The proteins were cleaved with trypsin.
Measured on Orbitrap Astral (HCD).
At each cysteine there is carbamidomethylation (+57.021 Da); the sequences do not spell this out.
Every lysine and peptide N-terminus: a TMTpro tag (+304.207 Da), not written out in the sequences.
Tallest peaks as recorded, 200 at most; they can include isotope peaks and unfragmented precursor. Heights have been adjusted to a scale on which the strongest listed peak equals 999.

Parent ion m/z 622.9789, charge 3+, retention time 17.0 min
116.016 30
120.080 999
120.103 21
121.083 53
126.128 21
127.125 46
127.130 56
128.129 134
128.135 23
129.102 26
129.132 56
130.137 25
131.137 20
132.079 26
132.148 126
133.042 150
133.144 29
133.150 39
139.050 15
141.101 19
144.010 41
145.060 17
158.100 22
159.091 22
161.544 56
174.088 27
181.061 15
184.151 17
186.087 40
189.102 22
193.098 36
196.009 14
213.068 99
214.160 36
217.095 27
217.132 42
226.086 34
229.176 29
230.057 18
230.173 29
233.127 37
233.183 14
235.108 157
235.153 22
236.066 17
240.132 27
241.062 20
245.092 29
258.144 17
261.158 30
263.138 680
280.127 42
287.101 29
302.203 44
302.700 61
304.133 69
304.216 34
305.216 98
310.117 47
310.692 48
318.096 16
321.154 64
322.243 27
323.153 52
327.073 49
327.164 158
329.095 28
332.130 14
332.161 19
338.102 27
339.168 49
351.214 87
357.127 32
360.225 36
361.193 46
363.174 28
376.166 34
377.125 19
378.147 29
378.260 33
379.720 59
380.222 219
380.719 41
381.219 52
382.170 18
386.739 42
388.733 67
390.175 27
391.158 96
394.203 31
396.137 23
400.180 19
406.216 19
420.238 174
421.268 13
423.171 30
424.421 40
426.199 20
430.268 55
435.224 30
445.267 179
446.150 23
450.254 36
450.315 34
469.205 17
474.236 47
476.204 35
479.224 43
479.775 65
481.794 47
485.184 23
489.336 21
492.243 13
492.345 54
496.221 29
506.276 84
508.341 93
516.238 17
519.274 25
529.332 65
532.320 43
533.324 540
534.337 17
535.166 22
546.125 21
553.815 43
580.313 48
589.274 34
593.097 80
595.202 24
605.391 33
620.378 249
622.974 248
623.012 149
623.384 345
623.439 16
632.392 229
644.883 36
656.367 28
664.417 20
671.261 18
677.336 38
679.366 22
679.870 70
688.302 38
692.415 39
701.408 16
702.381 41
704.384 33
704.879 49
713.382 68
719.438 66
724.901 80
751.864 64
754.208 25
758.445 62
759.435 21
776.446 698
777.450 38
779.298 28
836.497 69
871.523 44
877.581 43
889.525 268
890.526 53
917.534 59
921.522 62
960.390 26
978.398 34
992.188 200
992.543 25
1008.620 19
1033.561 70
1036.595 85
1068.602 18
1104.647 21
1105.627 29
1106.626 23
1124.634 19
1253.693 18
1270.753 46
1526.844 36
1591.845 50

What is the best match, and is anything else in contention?
DLVSGLFSFSSCPF
Confidence: confident

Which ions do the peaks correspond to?
- 263.138: y2
- 423.171: y3
- 978.398: y8
- 420.238: b1
- 533.324: b2
- 632.392: b3
- 776.446: b5
- 889.525: b6
- 1036.595: b7
- 960.390: y8-H2O
- 701.408: b4-H2O
- 871.523: b6-H2O
- 1105.627: b8-H2O
- 622.974: precursor+++
- 145.060: SG internal
- 217.095: FS-H2O internal
- 235.108: FS internal
- 240.132: SGL-H2O internal
- 258.144: SGL internal
- 261.158: LF internal
- 469.205: FSFS internal
- 120.080: Imm-F
- 133.042: Imm-C(cam)
- 126.128: tag reporter
- 127.125: tag reporter
- 127.130: tag reporter
- 128.129: tag reporter
- 128.135: tag reporter
- 129.132: tag reporter
- 130.137: tag reporter
- 131.137: tag reporter
- 132.148: tag reporter
- 133.144: tag reporter
- 133.150: tag reporter
- 121.083: Imm-F isotope
- 777.450: b5 isotope
- 890.526: b6 isotope
- 1106.626: b8-H2O isotope

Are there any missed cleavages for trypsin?
None were missed.

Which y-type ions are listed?
y2, y3 and y8.

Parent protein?
Ectonucleoside triphosphate diphosphohydrolase 2 (ENTPD2, Q9Y5L3), residues 312 to 325.